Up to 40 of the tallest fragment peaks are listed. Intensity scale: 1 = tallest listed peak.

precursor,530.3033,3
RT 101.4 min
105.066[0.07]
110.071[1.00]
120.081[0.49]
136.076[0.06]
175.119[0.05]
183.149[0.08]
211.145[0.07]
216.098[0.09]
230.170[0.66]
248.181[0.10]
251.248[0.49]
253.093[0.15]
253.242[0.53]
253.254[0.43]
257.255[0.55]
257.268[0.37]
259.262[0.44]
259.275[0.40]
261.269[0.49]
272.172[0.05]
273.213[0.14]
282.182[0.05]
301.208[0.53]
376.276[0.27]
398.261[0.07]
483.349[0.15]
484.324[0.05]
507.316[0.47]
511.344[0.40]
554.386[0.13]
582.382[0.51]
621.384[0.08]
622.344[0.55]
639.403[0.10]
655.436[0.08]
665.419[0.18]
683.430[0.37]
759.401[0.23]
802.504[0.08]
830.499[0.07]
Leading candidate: (tmt)-APLATFHDMK(tmt)
Match confidence: very high
Also possible: n/a
Modified residues: a TMT 6/10/11-plex tag on the N-terminus and a TMT 6/10/11-plex tag on K10; Formula: C67[13C]8H119N15[15N]2O18S; Monoisotopic mass: 1587.8849 Da; Intensity explained: 61%; Bonds covered: 9 of 9; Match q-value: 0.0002; Organism: Mytilus galloprovincialis; Precursor neutral mass: 1587.888 Da; Order not shown by the fragments: none
Assignments: Imm-H (110.071), Imm-F (120.081), internal PL-CO (183.149), internal PL (211.145), intact tag (230.170), internal HD (253.093), a1 (273.213), internal PLA (282.182), b1 (301.208), y1 (376.276), b2 (398.261), a3 (483.349), y2 (507.316), b3 (511.344), a4 (554.386), b4 (582.382), y3 (622.344), a5 (655.436), b5-H2O (665.419), b5 (683.430), y4 (759.401), a6 (802.504), b6 (830.499)

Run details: The analysed material came from Mytilus galloprovincialis. Recorded for this sample: material: oocytes; multiplexed conditions: seawater control, DMSO 1.5 M, ethylene glycol 1.5 M, each cryoprotectant with flash freezing or monitored slow freezing; fraction: 6. Peptides were produced with trypsin as the protease. The measurements were made on LTQ Orbitrap Elite.